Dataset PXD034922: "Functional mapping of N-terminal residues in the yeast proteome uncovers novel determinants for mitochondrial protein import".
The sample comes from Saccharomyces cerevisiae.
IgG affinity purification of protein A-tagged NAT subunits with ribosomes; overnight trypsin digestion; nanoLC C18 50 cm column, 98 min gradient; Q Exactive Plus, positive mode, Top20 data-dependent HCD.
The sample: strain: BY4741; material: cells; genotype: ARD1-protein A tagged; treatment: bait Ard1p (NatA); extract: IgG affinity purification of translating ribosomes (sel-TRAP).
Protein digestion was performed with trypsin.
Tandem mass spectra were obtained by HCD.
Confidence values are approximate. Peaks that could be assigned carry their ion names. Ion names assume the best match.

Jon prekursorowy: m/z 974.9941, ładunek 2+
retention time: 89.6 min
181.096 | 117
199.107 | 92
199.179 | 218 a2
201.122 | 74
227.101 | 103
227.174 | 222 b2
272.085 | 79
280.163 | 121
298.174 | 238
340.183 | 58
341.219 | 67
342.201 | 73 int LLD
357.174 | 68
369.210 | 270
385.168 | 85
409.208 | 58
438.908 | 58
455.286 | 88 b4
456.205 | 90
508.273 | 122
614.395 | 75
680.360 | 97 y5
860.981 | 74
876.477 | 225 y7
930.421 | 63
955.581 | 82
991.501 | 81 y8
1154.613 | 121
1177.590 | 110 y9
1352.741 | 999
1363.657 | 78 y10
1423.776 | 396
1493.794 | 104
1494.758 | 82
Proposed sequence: LLLDMWWDPVLYEQK
P(correct): 99%
PTMs: none
Elemental formula: C94H137N19O24S
Calculated mass: 1947.9805 Da
Matched intensity: 24%
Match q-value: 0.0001
Protein match: Probable alpha-1,6-mannosyltransferase MNN10 (MNN10, P50108)
Taxon: Saccharomyces cerevisiae
Precursor neutral mass: 1947.974 Da
Order not shown by the fragments: L3-D4, P9-V10, L11-K15